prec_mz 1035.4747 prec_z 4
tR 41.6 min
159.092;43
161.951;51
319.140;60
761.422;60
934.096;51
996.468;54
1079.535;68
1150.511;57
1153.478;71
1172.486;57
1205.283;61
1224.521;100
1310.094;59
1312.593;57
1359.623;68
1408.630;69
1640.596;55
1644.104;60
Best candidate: no peptide assigned

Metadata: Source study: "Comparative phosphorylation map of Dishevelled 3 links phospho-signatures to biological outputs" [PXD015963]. The specimen is from Homo sapiens. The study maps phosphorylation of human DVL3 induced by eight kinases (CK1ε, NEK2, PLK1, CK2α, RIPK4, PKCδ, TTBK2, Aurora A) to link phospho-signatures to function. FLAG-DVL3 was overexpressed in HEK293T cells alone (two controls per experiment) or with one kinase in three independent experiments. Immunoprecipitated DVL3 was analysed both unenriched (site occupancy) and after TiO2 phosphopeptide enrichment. Sample details: strain: HEK293T; material: cells, anti-FLAG immunoprecipitate (DVL3 gel band); genotype: FLAG-DVL3 overexpression; treatment: PKCδ co-expression; extract: TiO2 phosphopeptide enrichment. The peptides result from digestion with trypsin. Instrument: LTQ Orbitrap Elite (fragmentation by HCD).